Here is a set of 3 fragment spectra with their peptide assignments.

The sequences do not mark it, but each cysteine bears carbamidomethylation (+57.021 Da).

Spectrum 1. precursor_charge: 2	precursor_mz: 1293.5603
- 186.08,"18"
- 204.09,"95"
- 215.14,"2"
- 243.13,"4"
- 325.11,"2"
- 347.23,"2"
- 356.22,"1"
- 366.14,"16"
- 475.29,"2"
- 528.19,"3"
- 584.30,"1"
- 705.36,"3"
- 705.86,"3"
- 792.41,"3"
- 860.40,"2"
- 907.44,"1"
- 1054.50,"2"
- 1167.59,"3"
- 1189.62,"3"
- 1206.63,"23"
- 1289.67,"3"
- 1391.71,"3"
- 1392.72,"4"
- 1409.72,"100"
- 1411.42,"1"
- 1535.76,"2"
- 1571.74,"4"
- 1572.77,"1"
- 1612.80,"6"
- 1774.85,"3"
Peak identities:
347.23 → y3
475.29 → y4
243.13 → b2
356.22 → b3
215.14 → a2
186.08 → oxonium HexNAc-H2O
204.09 → oxonium HexNAc
366.14 → oxonium HexHexNAc
528.19 → oxonium Hex2HexNAc
705.36 → Y1 2+
1206.63 → Y0
1409.72 → Y1
1612.80 → Y2
1774.85 → Y3
705.86 → Y1 2+ isotope
ID: LELFDN[+1378.4757]QSIK at M+1 [fairly high]
PTMs: an N-glycan of composition HexNAc2Hex6 on N6
From protein: Vitellogenin (NEMVEDRAFT_v1g205229, A7S177)

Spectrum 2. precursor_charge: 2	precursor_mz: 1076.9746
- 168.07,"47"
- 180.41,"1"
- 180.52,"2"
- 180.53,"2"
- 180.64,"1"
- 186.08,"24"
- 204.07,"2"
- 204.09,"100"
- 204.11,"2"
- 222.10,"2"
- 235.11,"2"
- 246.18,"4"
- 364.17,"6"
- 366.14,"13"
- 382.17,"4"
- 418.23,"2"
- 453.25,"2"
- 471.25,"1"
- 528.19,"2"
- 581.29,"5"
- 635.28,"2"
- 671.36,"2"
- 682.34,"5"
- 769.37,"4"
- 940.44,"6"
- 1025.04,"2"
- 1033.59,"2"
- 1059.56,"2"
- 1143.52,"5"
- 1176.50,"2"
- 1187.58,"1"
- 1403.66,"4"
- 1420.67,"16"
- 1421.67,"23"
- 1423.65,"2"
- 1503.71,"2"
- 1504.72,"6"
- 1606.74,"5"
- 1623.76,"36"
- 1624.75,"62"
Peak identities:
246.18 → y2
418.23 → y4
581.29 → y5
682.34 → y6
769.37 → y7
940.44 → y9
235.11 → b2
382.17 → b3
364.17 → b3-H2O
635.28 → b6-NH3
168.07 → oxonium HexNAc-2H2O
186.08 → oxonium HexNAc-H2O
204.09 → oxonium HexNAc
366.14 → oxonium HexHexNAc
528.19 → oxonium Hex2HexNAc
1420.67 → Y0
1623.76 → Y1
1421.67 → Y0 isotope
1624.75 → Y1 isotope
ID: FSFVGN[+730.2644]STYGDVK at M+2 [fairly high]
PTMs: an N-glycan of composition HexNAc2Hex2 on N6
From protein: Counting factor associated protein D (NEMVEDRAFT_v1g185623, A7S4P4)

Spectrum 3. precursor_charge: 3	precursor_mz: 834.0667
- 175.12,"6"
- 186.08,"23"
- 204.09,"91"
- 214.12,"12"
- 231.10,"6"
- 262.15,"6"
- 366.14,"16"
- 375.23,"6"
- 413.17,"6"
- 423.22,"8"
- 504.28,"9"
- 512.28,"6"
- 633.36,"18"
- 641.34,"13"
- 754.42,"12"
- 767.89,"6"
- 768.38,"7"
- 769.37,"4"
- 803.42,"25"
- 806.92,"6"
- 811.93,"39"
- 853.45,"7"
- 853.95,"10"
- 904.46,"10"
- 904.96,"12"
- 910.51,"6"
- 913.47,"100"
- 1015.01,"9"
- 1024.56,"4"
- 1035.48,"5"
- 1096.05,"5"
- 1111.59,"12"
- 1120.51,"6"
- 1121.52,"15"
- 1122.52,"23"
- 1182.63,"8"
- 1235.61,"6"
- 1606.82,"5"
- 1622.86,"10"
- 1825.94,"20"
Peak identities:
175.12 → y1
262.15 → y2
375.23 → y3
504.28 → y4
641.34 → y5
754.42 → y6
910.51 → y8
1024.56 → y9
1111.59 → y10
1182.63 → y11
214.12 → b2
512.28 → b5
186.08 → oxonium HexNAc-H2O
204.09 → oxonium HexNAc
366.14 → oxonium HexHexNAc
811.93 → Y0 2+
913.47 → Y1 2+
1015.01 → Y2 2+
1096.05 → Y3 2+
1622.86 → Y0
1825.94 → Y1
ID: VNLN[+876.3223]ASNGVLHELSR at M+1 [fairly high]
PTMs: an N-glycan of composition HexNAc2Hex2Fuc1 on N4

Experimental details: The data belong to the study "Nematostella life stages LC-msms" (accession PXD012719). The analysed material came from Nematostella vectensis. The digesting enzyme was trypsin. Instrument = Q Exactive; fragmentation = HCD.